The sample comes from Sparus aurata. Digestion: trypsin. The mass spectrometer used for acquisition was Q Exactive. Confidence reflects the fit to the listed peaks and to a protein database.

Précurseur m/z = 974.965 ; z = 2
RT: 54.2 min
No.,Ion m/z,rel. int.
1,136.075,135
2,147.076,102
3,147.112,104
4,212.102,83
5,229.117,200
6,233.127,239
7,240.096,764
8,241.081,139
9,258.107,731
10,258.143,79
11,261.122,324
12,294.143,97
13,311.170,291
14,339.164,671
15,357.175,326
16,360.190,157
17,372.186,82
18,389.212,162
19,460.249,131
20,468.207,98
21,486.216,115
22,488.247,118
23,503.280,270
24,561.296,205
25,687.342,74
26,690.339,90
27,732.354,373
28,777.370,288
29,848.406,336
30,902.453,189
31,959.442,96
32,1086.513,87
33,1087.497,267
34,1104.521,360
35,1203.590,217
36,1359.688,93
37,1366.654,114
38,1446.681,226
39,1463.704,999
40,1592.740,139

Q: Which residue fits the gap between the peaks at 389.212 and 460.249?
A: For a gap of 71.037, the match is alanine (A), with residue mass 71.037.

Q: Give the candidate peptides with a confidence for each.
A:
1. EQVEPYVQQASETANQK, near certain, 99%

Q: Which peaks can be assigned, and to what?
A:
1463.704,y13
240.096,b2-H2O
258.107,b2
339.164,b3-H2O
732.354,y13++
1104.521,y10
848.406,y8
357.175,b3
261.122,int(PY)
777.370,y7
1087.497,y10-NH3
233.127,int(PY-CO)
1446.681,y13-NH3
1203.590,y11
561.296,y5
229.117,int(VE)
389.212,y3
360.190,int(PYV)
241.081,b2-NH3
1592.740,y14
136.075,Y immonium
460.249,y4
488.247,int(PYVQ)
486.216,b4
1366.654,y12
147.112,y1
468.207,b4-H2O
959.442,y9-NH3
690.339,y6
1086.513,y10-H2O
372.186,y3-NH3
258.143,y2-NH3
687.342,int(PYVQQA)

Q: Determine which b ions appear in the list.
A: b2, b3 and b4.

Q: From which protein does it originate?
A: Apolipoprotein Eb (apoeb, A0A2R2UKZ3), residues 184 to 200.